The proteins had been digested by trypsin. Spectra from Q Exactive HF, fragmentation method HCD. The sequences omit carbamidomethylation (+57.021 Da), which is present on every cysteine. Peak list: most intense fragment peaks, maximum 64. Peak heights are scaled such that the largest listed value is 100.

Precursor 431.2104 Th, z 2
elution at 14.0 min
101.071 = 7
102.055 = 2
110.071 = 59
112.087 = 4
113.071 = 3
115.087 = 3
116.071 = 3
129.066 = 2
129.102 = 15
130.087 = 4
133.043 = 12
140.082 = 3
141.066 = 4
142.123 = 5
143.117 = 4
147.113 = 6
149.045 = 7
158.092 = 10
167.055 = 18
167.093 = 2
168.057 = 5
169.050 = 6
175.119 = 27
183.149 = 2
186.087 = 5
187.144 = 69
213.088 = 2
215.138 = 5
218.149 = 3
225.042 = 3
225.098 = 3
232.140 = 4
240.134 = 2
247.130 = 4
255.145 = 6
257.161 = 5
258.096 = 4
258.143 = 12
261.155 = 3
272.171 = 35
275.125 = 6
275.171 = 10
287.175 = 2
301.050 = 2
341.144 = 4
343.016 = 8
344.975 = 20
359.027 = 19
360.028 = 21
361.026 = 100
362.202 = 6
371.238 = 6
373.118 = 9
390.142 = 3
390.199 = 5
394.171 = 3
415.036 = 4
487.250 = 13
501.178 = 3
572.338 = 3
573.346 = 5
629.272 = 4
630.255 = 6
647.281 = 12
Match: TICPDQK [near certain, 99%]
Modifications: only the fixed ones; Elemental formula: C35H60N10O13S; Mass error: +0.1 ppm; Share of listed intensity explained: 31%; Backbone bonds with an ion: 5 of 6; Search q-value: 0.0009; Residues whose order the peaks leave open: T1-I2
Identified fragments: 187.144 (a2) | 129.102 (y1-H2O) | 487.250 (y4) | 133.043 (imm(C(cam))) | 258.143 (y2-NH3) | 647.281 (y5) | 275.171 (y2) | 373.118 (int. CPD) | 101.071 (imm(Q)) | 147.113 (y1) | 630.255 (y5-NH3) | 257.161 (y2-H2O) | 215.138 (b2) | 390.199 (y3) | 130.087 (y1-NH3) | 341.144 (int. PDQ) | 629.272 (y5-H2O) | 501.178 (int. CPDQ)